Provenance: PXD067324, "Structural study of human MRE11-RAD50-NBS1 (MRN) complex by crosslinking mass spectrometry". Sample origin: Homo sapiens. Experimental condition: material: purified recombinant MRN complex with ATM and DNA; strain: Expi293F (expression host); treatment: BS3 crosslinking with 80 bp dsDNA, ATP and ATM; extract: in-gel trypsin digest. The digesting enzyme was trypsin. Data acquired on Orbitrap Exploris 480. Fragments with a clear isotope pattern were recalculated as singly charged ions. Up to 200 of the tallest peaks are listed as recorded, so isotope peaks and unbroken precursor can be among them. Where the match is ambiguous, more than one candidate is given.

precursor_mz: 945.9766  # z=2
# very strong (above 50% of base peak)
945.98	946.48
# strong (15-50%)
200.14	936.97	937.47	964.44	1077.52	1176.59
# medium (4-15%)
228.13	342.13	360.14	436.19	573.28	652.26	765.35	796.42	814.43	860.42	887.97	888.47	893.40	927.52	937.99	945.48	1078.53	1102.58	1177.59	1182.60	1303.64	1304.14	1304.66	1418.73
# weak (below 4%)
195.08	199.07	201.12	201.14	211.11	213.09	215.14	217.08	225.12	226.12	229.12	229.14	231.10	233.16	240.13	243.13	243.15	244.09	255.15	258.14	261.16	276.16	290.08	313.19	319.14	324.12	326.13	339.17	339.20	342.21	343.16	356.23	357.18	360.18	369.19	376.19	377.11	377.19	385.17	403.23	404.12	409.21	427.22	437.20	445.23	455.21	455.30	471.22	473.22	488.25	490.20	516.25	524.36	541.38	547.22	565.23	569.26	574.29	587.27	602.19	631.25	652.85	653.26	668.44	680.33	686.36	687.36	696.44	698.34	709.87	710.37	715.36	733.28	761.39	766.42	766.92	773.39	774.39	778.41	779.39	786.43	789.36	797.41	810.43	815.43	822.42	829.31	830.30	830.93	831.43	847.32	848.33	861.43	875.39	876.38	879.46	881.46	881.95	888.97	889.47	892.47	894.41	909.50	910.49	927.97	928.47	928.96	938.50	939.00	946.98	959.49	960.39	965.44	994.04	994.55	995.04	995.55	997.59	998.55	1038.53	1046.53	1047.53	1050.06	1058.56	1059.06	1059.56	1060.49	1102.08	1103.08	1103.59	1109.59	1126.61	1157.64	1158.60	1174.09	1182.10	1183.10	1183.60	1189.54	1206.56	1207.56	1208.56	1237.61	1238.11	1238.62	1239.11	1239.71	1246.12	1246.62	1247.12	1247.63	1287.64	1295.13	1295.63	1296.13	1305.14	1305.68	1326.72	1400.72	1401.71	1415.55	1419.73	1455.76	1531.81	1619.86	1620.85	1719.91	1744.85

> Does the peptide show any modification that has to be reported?
Yes, this peptide has carbamidomethylation on C14.

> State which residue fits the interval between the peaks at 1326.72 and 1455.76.
The gap amounts to 129.04; the matching residue is glutamate (E) at residue mass 129.04.

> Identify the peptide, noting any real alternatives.
ETELNKVIAQLSEC(cam)EK
Assignment confidence: 99%

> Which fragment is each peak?
199.07 → int. SE-H2O
200.14 → int. LN-CO
201.12 → int. LS
201.14 → int. LN-CO iso1
213.09 → b2-H2O
215.14 → int. EL-CO
217.08 → int. SE
225.12 → int. EL-H2O
228.13 → int. LN
229.14 → int. LN iso1
231.10 → b2
243.13 → int. EL
243.15 → int. NK
258.14 → y2-H2O
276.16 → y2
290.08 → int. EC(cam)
313.19 → int. IAQ
339.17 → int. ELN-H2O
342.13 → b3-H2O
342.21 → int. NKV
356.23 → int. LNK
357.18 → int. ELN
360.14 → b3
377.11 → int. SEC(cam)
436.19 → y3
445.23 → a4
455.21 → b4-H2O
455.30 → int. LNKV
473.22 → b4
490.20 → int. LSEC(cam)
547.22 → y4-H2O
565.23 → y4
569.26 → b5-H2O
587.27 → b5
652.26 → y5
652.85 → y11++
653.26 → y5 iso1
698.34 → b6-NH3
709.87 → y12++
710.37 → y12++ iso1
715.36 → b6
765.35 → y6
766.42 → y13++
766.92 → y13++ iso1
786.43 → a7
796.42 → b7-H2O
797.41 → b7-NH3
814.43 → b7
815.43 → b7 iso1
822.42 → y14-NH3++
830.93 → y14++
831.43 → y14++ iso1
875.39 → y7-H2O
876.38 → y7-NH3
881.46 → y15++
893.40 → y7
894.41 → y7 iso1
909.50 → b8-H2O
910.49 → b8-NH3
927.52 → b8
936.97 → p-H2O++
937.47 → p-H2O++ iso1
945.98 → p++
946.48 → p++ iso1
946.98 → p++ iso2
964.44 → y8
965.44 → y8 iso1
998.55 → b9
1060.49 → y9-NH3
1077.52 → y9
1078.53 → y9 iso1
1109.59 → b10-NH3
1126.61 → b10
1176.59 → y10
1177.59 → y10 iso1
1239.71 → b11
1326.72 → b12
1400.72 → y12-H2O
1401.71 → y12-NH3
1418.73 → y12
1419.73 → y12 iso1
1455.76 → b13
1531.81 → y13
1744.85 → b15

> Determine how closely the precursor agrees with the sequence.
The theoretical m/z is 945.9775, which gives an error of -0.9 ppm.

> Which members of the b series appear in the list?
b2, b3, b4, b5, b6, b7, b8, b9, b10, b11, b12, b13 and b15.

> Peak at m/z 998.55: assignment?
For m/z 998.55, the assignment is b9: the first 9 residues (ETELNKVIA), charge 1+.

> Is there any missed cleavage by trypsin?
1, on the C-terminal side of K6.